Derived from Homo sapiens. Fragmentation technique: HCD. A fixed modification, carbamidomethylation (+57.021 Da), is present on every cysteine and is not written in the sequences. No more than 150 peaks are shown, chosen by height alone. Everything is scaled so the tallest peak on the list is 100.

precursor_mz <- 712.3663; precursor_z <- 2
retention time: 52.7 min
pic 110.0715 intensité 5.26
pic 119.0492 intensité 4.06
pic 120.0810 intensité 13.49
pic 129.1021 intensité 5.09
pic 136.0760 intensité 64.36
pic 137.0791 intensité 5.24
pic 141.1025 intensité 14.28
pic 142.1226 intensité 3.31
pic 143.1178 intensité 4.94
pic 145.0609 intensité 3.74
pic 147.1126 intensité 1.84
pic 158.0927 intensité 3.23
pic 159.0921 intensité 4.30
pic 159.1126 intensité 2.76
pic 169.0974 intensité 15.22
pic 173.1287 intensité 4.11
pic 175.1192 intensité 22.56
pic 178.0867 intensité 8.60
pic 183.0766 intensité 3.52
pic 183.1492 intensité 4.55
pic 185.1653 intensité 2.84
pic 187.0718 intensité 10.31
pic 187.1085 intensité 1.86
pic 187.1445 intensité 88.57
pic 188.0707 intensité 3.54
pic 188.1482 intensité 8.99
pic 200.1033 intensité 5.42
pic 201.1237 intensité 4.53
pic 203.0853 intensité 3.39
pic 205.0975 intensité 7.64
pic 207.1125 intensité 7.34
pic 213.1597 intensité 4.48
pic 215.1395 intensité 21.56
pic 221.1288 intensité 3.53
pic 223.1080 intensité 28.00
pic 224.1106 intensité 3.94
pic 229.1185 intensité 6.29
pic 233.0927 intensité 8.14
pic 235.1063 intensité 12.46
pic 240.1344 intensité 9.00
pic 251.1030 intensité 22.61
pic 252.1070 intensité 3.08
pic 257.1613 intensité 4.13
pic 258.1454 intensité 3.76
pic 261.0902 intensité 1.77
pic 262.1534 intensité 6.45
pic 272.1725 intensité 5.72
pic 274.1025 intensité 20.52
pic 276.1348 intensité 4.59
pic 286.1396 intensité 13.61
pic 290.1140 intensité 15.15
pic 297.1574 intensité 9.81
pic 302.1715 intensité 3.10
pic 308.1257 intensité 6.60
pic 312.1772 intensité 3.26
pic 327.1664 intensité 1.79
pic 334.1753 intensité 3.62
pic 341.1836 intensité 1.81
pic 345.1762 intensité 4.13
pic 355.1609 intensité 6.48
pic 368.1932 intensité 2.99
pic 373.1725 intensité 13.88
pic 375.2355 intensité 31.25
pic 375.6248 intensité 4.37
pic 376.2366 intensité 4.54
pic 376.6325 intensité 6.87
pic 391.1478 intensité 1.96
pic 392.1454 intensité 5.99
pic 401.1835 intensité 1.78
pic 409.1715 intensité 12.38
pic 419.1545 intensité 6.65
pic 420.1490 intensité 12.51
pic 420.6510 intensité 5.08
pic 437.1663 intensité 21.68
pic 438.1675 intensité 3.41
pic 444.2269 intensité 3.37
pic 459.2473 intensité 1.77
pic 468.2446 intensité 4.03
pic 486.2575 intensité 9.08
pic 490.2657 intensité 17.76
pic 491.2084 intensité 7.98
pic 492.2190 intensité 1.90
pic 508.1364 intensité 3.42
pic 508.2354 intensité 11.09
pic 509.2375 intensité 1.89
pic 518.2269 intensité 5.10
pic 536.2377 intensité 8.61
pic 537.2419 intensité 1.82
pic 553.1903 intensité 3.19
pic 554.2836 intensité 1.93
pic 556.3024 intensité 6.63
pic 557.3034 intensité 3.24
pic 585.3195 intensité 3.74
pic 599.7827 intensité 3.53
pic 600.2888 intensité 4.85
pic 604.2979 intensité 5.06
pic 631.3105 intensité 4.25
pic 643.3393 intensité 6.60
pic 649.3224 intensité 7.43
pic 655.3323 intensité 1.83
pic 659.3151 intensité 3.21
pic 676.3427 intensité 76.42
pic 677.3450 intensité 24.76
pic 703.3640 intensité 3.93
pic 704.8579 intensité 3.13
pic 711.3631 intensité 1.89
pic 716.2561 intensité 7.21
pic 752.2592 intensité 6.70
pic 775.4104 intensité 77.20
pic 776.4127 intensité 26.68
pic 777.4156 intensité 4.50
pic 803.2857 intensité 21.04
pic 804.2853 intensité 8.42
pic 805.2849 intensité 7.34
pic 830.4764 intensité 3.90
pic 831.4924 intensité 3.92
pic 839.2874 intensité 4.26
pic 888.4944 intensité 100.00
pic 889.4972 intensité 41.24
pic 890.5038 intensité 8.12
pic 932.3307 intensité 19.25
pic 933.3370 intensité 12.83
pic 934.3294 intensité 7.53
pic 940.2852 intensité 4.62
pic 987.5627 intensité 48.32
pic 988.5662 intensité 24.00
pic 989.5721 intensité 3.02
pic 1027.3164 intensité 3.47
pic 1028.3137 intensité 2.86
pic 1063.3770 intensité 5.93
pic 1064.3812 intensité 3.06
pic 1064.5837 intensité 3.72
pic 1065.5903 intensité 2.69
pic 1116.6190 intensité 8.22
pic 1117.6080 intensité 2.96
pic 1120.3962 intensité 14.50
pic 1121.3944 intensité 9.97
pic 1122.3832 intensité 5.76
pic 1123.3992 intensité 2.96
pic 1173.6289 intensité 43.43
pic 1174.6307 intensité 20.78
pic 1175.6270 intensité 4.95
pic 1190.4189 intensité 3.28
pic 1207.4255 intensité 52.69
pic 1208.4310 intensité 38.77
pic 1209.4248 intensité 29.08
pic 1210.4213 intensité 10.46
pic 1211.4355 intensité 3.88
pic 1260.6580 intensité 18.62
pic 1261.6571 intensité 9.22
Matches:
  YSGEVLVWDLSR (confidence 0.99)
Modifications: none; Chemical formula: C65H98N16O20; Explained intensity: 56%; Bonds covered: 11 of 11; Species: Homo sapiens
Peaks accounted for:
imm(Y)	136.08
imm(Y) 13C	137.08
int SG	145.06
y1-NH3	158.09
imm(W)	159.09
int LS-CO	173.13
y1	175.12
int VL-CO	185.17
int GE	187.07
int LS	201.12
int VL	213.16
a2	223.11
a2 13C	224.11
int EV	229.12
b2-H2O	233.09
b2	251.10
b2 13C	252.11
y2	262.15
int SGE	274.10
int GEV	286.14
b3-H2O	290.11
b3	308.13
int SGEV	373.17
y3	375.24
y3 13C	376.24
int VWD	401.18
a4	409.17
b4-H2O	419.15
b4	437.17
b4 13C	438.17
y4	490.27
b5-H2O	518.23
b5	536.24
b5 13C	537.24
b6-H2O	631.31
b6	649.32
y5-NH3	659.32
y5	676.34
y5 13C	677.35
parent-H2O(2+)	703.36
y6	775.41
y6 13C	776.41
y6 13C2	777.42
y7	888.49
y7 13C	889.50
y7 13C2	890.50
y8	987.56
y8 13C	988.57
y8 13C2	989.57
y9	1116.62
y10	1173.63
y10 13C	1174.63
y10 13C2	1175.63
y11	1260.66
y11 13C	1261.66